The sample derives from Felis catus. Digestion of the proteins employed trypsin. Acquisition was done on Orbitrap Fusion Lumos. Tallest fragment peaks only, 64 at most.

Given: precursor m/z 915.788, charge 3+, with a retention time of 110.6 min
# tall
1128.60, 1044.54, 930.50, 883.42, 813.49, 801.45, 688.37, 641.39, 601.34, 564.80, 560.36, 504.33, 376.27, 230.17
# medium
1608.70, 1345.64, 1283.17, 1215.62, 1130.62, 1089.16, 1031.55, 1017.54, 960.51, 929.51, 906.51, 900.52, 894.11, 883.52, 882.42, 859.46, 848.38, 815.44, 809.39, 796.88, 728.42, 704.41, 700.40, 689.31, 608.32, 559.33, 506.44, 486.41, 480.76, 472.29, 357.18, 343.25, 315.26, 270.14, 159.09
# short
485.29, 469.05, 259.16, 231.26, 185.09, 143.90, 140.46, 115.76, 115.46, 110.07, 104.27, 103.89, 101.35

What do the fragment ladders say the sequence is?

The precursor m/z of 915.788 at charge 3+ translates to a neutral mass of 2744.342 Da.

y series read C-terminus first; origin at water plus a proton (19.018):
y1 376.27: +357.25 = K(+229.16)
y2 504.33: +128.06 = Q
y3 641.39: +137.06 = H
y4 728.42: +87.03 = S
y5 859.46: +131.04 = M
y6 960.51: +101.05 = T
y7 1031.55: +71.04 = A
y8 1128.60: +97.05 = P
y9 1215.62: +87.02 = S
Subtracting the last y ion from MH+: 1529.73 = an unassigned stretch

Starting from a proton (1.007), the b series reads from the N-terminus:
b? 559.33: +558.32 = an unassigned stretch
b? 688.37: +129.04 = E
b? 801.45: +113.08 = L/I
b? 929.51: +128.06 = Q
b? 1044.54: +115.03 = D
b? 1345.64: +301.10 = a gap (could be D + W, in either order)

From b 1345.64, y 1215.62 and the neutral mass: 185.10 = a gap (could be A + N, or G + Q, in either order)

Putting the steps together: <558.32>ELQD<301.10><185.10>SPATMSHQK[TMT6plex]. This is not a full sequence. Leu and Ile weigh the same, so both are written L.

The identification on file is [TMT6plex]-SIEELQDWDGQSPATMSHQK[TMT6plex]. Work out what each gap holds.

558.32 Da is [TMT6plex]-SIE, whose residues add up to 558.322.
301.10 Da is WD, whose residues add up to 301.106.
185.10 Da is GQ, whose residues add up to 185.080.
The peptide's calculated mass is 2744.348 Da.

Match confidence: confident
Assigned peaks: 110.07 is immonium H, 159.09 is immonium W, 185.09 is SP internal, 230.17 is cleaved tag, 270.14 is PAT internal, 357.18 is LQD internal, 376.27 is y1, 480.76 is y6^2, 504.33 is y2, 559.33 is b3, 564.80 is y8^2, 608.32 is y9^2, 641.39 is y3, 688.37 is b4, 728.42 is y4, 801.45 is b5, 859.46 is y5, 929.51 is b6, 960.51 is y6, 1031.55 is y7, 1044.54 is b7, 1128.60 is y8, 1215.62 is y9, 1345.64 is b9